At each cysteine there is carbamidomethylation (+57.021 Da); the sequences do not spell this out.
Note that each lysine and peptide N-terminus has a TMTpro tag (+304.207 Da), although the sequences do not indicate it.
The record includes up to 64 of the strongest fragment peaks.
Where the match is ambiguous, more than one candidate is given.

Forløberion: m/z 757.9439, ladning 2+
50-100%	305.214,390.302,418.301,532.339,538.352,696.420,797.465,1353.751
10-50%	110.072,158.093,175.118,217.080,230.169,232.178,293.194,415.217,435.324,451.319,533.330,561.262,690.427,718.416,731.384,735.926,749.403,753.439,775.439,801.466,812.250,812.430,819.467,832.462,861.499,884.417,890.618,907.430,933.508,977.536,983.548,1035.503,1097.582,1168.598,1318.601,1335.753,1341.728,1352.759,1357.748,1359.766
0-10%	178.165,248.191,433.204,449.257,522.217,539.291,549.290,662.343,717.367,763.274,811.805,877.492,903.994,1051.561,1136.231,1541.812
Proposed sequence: LNWTGTSK
Match confidence: 0.99
Mass error: -1.1 ppm; Intensity explained: 48%; Cleavages seen: 6 of 7; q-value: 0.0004; Protein: Activator of 90 kDa heat shock protein ATPase homolog 1 (AHSA1, O95433); Observed mass: 1513.873 Da; Stretches of unproven order: G5-T6
Fragment matches: 305.214 (whole tag); 390.302 (a1+); 418.301 (b1+); 451.319 (y1+); 532.339 (b2+); 538.352 (y2+); 690.427 (a3+); 696.420 (y4+); 718.416 (b3+); 797.465 (y5+); 801.466 (b4-H2O+); 819.467 (b4+); 977.536 (b6+); 983.548 (y6+); 1097.582 (y7+)

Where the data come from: Species sampled: Homo sapiens. Conditions of this sample: run type: fraction series; material: spinal cord tissue; extract: high-pH reversed-phase peptide fraction; fraction: 28. The protease used was trypsin. Tandem mass spectra were obtained on Orbitrap Astral by means of HCD fragmentation.